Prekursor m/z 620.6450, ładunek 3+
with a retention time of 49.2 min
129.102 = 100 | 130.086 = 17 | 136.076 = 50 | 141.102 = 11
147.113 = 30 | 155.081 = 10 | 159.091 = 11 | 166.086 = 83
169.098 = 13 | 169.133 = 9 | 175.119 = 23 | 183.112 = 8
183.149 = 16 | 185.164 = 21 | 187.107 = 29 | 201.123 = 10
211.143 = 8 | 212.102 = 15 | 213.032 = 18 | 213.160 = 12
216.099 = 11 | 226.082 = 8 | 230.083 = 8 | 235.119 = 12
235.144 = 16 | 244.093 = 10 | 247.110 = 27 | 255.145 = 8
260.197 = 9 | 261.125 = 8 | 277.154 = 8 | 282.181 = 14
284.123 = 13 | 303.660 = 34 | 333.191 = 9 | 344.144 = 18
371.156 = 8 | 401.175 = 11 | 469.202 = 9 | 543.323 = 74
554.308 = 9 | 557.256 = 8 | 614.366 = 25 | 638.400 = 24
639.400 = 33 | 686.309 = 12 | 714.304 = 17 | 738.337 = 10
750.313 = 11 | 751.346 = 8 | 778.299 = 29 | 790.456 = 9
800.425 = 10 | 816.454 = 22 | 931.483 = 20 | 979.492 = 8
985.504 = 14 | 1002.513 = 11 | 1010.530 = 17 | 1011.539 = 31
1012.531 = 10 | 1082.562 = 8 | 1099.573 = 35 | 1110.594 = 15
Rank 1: VM[Oxidation]LGETNPADSK[Carboxymethyl]PGTIR
Match confidence: weak, 40%
Measured neutral mass: 1858.913 Da
Peak annotations: 175.119 is y_1, 183.112 is b_2-64, 247.110 is b_2, 543.323 is y_5, 816.454 is y_7, 931.483 is y_8, 1002.513 is y_9, 1099.573 is y_10

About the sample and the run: Species in the dataset: Caenorhabditis elegans and Homo sapiens. The protease used was trypsin. Peptides were fragmented with HCD and the spectra were recorded on Q Exactive HF.